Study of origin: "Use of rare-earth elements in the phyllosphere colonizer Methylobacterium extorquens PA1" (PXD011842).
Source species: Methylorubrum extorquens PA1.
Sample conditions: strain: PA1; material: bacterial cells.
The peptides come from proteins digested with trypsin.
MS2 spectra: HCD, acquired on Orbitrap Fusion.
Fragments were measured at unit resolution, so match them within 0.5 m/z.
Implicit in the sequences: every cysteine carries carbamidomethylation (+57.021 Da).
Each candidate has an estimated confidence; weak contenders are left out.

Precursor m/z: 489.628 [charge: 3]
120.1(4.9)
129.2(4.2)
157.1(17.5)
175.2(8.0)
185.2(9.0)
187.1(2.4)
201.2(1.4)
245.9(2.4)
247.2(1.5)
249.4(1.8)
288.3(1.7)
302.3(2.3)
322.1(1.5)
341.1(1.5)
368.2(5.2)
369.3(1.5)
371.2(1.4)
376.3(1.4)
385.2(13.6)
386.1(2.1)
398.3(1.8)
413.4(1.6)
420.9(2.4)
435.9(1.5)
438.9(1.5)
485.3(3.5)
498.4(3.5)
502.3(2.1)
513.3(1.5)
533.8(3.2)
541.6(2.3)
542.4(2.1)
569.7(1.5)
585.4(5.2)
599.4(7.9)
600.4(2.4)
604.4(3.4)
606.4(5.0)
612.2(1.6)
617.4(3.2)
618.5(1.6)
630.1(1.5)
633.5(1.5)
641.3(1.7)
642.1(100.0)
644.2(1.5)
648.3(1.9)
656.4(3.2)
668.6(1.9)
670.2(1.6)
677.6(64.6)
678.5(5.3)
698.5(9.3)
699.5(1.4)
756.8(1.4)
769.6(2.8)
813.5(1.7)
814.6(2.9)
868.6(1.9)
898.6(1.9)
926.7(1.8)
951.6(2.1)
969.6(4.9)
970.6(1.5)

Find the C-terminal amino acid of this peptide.
Arginine (R)

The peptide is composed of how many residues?
13 residues long.

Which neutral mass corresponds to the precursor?
1465.862 Da. Working: subtract the proton mass 1.00728 from the m/z, then multiply by 3.

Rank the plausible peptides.
LAAERIDVTLPLR
Posterior probability: 99%

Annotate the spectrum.
157.1 -> a2+ or y1-H2O+ | 175.2 -> y1+ | 185.2 -> b2+ | 485.3 -> b9++ | 498.4 -> y4+ | 599.4 -> y5+ | 600.4 -> y5+ iso1 | 606.4 -> y10++ | 642.1 -> y11++ | 677.6 -> y12++ | 698.5 -> y6+ | 699.5 -> y6+ iso1 | 769.6 -> b7+ | 951.6 -> b9-H2O+ | 969.6 -> b9+ | 970.6 -> b9+ iso1